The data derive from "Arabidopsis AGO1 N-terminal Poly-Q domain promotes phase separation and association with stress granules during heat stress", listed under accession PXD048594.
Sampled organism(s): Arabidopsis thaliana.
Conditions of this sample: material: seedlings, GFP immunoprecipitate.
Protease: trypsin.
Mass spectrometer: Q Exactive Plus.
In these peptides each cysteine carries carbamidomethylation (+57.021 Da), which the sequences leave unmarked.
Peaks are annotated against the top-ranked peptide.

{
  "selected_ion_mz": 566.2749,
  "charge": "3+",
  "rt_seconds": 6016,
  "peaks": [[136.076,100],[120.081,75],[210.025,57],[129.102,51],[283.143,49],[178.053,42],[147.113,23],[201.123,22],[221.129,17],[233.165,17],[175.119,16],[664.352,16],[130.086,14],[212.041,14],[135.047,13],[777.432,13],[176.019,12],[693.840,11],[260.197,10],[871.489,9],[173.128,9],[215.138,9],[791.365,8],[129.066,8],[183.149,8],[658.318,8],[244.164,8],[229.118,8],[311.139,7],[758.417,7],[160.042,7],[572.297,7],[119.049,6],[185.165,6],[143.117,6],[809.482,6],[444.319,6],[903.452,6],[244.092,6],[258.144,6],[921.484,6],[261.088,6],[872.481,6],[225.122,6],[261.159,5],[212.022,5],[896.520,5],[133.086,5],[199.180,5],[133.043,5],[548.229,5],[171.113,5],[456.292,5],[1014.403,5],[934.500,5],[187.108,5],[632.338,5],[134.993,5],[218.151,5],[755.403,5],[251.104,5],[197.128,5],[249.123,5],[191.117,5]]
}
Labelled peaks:
m/z 147.11: y1
m/z 260.20: y2
m/z 444.32: y4
m/z 809.48: y7
m/z 896.52: y8
m/z 572.30: y10²⁺
m/z 658.32: y12²⁺
m/z 693.84: y13²⁺
m/z 311.14: b2
m/z 129.10: y1-H2O
m/z 130.09: y1-NH3
m/z 283.14: a2
m/z 244.09: internal AGD
m/z 120.08: Imm-F
m/z 133.04: Imm-C(cam)
m/z 136.08: Imm-Y
Possible sequences: {"YFAGDSCSDHIALLK": 0.90}
Elemental formula: C75H113N19O24S; Calculated monoisotopic mass: 1695.7927 Da; Matched intensity: 45%; Bonds covered: 8 of 14; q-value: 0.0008; Residues the ladder does not order: Y1-F2, G4-D5, S6-C7, D9-I11, A12-L13